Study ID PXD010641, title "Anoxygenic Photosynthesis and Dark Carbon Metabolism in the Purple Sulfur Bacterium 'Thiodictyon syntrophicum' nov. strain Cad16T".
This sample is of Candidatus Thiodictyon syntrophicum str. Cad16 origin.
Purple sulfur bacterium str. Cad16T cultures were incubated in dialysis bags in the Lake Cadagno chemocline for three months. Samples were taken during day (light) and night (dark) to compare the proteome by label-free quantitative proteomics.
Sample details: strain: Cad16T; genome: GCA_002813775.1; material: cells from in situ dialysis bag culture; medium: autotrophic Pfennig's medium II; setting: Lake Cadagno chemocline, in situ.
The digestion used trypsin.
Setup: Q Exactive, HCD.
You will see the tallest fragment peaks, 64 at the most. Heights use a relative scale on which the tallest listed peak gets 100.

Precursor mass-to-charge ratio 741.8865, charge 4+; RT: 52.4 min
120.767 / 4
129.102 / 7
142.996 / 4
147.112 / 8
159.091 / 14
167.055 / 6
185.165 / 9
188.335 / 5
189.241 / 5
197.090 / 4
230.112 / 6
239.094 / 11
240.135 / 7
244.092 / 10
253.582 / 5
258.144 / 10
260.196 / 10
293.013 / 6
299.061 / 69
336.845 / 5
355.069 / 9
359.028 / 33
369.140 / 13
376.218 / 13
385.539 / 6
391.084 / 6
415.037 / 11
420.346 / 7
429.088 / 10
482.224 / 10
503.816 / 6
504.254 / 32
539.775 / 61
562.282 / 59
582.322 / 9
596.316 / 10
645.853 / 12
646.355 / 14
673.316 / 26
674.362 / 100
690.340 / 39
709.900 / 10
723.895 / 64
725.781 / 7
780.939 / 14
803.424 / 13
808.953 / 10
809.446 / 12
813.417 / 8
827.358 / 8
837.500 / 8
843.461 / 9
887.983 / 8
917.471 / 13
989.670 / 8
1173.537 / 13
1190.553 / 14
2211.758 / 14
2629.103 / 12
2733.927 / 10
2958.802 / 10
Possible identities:
1) VISHYVNHGALVGVLGSAGSENIQGETQK | 0.99
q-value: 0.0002
Species: Candidatus Thiodictyon
Assignments:
mz,ion
129.102,y1-H2O
147.112,y1
185.165,a2
230.112,internal TQ
244.092,internal EN
258.144,y2-NH3
376.218,y3
504.254,b9^2
539.775,b10^2
562.282,y5
596.316,b11^2
645.853,b12^2
646.355,b12^2 iso1
673.316,y6-NH3
674.362,b13^2
690.340,y6
723.895,b14^2
803.424,y7
808.953,b16^2
813.417,b7
843.461,b17-H2O^2
887.983,b18^2
917.471,y8
1173.537,y11-NH3
1190.553,y11